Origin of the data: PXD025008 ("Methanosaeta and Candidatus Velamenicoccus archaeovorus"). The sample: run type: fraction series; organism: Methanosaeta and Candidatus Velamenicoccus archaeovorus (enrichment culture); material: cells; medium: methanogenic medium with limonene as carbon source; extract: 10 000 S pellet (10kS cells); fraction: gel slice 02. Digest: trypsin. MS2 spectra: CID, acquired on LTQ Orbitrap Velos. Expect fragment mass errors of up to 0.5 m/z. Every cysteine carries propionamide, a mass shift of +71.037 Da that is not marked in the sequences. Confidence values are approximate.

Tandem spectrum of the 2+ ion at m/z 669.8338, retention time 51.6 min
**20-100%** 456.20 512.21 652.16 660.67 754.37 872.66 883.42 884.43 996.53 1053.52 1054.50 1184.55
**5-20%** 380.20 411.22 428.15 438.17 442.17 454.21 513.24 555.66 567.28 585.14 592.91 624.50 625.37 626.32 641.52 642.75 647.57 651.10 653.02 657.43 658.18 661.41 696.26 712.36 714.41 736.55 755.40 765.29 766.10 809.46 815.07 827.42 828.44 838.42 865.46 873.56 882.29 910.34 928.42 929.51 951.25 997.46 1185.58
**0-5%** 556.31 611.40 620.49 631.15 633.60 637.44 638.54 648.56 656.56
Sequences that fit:
1) GPMGLEELTTYK	very high
Theoretical neutral mass: 1337.6537 Da
Precursor error: -0.5 ppm
Bond coverage: 9 of 11
Precursor neutral mass: 1337.653 Da
Matched peaks: 411.22 -> y3+; 428.15 -> a5+; 438.17 -> b5-H2O+; 442.17 -> y7++; 456.20 -> b5+; 512.21 -> y4+; 513.24 -> y4+ M+1; 567.28 -> b6-H2O+; 585.14 -> b6+; 592.91 -> y10++; 625.37 -> y5+; 626.32 -> y5+ M+1; 641.52 -> y11++; 660.67 -> p-H2O++; 696.26 -> b7-H2O+; 714.41 -> b7+; 754.37 -> y6+; 755.40 -> y6+ M+1; 809.46 -> b8-H2O+; 827.42 -> b8+; 828.44 -> b8+ M+1; 865.46 -> y7-H2O+; 883.42 -> y7+; 884.43 -> y7+ M+1; 910.34 -> b9-H2O+; 928.42 -> b9+; 929.51 -> b9+ M+1; 996.53 -> y8+; 997.46 -> y8+ M+1; 1053.52 -> y9+; 1054.50 -> y9+ M+1; 1184.55 -> y10+; 1185.58 -> y10+ M+1